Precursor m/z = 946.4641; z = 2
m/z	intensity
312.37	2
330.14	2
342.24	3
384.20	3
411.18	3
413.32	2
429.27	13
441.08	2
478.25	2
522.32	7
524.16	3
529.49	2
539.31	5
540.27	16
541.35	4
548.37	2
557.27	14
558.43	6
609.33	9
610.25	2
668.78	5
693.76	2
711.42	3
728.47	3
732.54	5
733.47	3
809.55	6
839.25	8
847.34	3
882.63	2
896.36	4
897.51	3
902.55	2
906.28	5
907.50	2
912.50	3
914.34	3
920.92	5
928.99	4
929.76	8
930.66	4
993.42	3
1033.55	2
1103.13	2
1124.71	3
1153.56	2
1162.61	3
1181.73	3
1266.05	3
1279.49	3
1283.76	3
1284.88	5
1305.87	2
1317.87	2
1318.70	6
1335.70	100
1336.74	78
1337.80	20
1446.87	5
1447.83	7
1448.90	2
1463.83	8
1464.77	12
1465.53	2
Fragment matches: 330.14 is b3+, 411.18 is b4-H2O+, 429.27 is b4+, 522.32 is y4+, 539.31 is b5-H2O+, 540.27 is b5-NH3+, 541.35 is b5-NH3+ iso1, 557.27 is b5+, 558.43 is b5+ iso1, 609.33 is y5+, 610.25 is y5+ iso1, 711.42 is b7+, 732.54 is y14++, 809.55 is y7+, 1124.71 is y10+, 1153.56 is b12-NH3+, 1181.73 is y11+, 1283.76 is b13+, 1318.70 is y13-NH3+, 1335.70 is y13+, 1336.74 is y13+ iso1, 1463.83 is y14+
Peptide call: TNNVQPGGNNSSLSFLDK, very strong, 99%
Mods: none; Formula: C79H126N24O30; Theoretical neutral mass: 1890.9072 Da; Bonds covered: 8 of 17; Source protein: Permease (CD630_27040, Q183D7); Residues: 5-22; Species: Clostridioides difficile; Neutral mass: 1890.914 Da; Termini: one end was not made by the enzyme

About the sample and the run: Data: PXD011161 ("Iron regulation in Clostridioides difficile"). The sample was sourced from Clostridioides difficile 050-P50-2011. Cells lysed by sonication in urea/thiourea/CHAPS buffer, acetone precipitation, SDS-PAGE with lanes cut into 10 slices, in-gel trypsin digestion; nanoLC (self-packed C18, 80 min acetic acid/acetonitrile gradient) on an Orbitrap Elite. Sample details: material: cells (cytoplasmic proteome); genotype: wild type; treatment: high iron; dose: 15 µM iron; time: exponential growth phase; medium: Clostridium difficile minimal medium (CDMM). The proteins had been digested by trypsin. The mass spectrometer used was LTQ Orbitrap Elite, with CID as the fragmentation method. Fragment masses are of low resolution, good to about 0.5 m/z.